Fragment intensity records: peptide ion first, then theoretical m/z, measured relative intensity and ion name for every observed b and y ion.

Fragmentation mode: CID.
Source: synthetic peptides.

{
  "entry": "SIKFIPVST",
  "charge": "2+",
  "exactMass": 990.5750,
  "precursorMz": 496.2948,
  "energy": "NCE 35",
  "peakList": [[201.123, 33, "b(2)"], [207.098, 167, "y(2)"], [238.647, 1, "b(4)(2+)"], [295.189, 3, "b(5)(2+)"], [306.166, 3, "y(3)"], [329.218, 21, "b(3)"], [343.715, 18, "b(6)(2+)"], [393.250, 31, "b(7)(2+)"], [396.237, 3, "y(7)(2+)"], [403.219, 899, "y(4)"], [436.766, 307, "b(8)(2+)"], [476.287, 34, "b(4)"], [516.303, 31, "y(5)"], [589.371, 999, "b(5)"], [663.371, 49, "y(6)"], [686.424, 15, "b(6)"], [785.492, 513, "b(7)"], [791.466, 124, "y(7)"], [872.524, 169, "b(8)"]]
}

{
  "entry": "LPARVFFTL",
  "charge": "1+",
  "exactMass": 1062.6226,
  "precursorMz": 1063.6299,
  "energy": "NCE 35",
  "peakList": [[380.218, 5, "y(3)"], [438.282, 112, "b(4)"], [527.286, 5, "y(4)"], [537.351, 48, "b(5)"], [626.355, 2, "y(5)"], [684.419, 41, "b(6)"], [782.456, 135, "y(6)"], [831.488, 105, "b(7)"], [853.493, 106, "y(7)"], [932.535, 202, "b(8)"], [950.546, 999, "y(8)"]]
}

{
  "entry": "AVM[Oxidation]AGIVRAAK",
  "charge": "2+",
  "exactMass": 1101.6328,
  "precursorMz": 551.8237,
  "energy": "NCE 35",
  "peakList": [[171.113, 23, "b(2)"], [218.150, 21, "y(2)"], [289.187, 42, "y(3)"], [318.148, 134, "b(3)"], [329.224, 30, "y(6)(2+)"], [357.735, 41, "y(7)(2+)"], [389.185, 60, "b(4)"], [393.253, 66, "y(8)(2+)"], [407.734, 39, "b(8)(2+)"], [443.252, 99, "b(9)(2+)"], [445.288, 144, "y(4)"], [446.207, 128, "b(5)"], [466.771, 999, "y(9)(2+)"], [478.771, 43, "b(10)(2+)"], [516.305, 98, "y(10)(2+)"], [544.357, 234, "y(5)"], [559.291, 44, "b(6)"], [657.441, 185, "y(6)"], [658.359, 71, "b(7)"], [714.462, 396, "y(7)"], [785.499, 346, "y(8)"], [814.460, 49, "b(8)"], [885.497, 54, "b(9)"], [932.535, 95, "y(9)"], [956.535, 321, "b(10)"]]
}

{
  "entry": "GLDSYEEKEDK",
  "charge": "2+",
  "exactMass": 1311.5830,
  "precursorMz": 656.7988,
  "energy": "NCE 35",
  "peakList": [[262.140, 398, "y(2)"], [286.140, 84, "b(3)"], [373.172, 303, "b(4)"], [389.185, 12, "y(6)(2+)"], [391.182, 155, "y(3)"], [461.711, 9, "b(8)(2+)"], [470.717, 53, "y(7)(2+)"], [514.233, 899, "y(8)(2+)"], [519.277, 433, "y(4)"], [526.233, 11, "b(9)(2+)"], [536.235, 81, "b(5)"], [571.746, 999, "y(9)(2+)"], [583.746, 21, "b(10)(2+)"], [628.288, 74, "y(10)(2+)"], [648.320, 728, "y(5)"], [665.278, 25, "b(6)"], [777.362, 693, "y(6)"], [794.320, 160, "b(7)"], [922.415, 146, "b(8)"], [940.426, 481, "y(7)"], [1027.458, 394, "y(8)"], [1051.458, 596, "b(9)"], [1142.485, 475, "y(9)"], [1166.485, 356, "b(10)"]]
}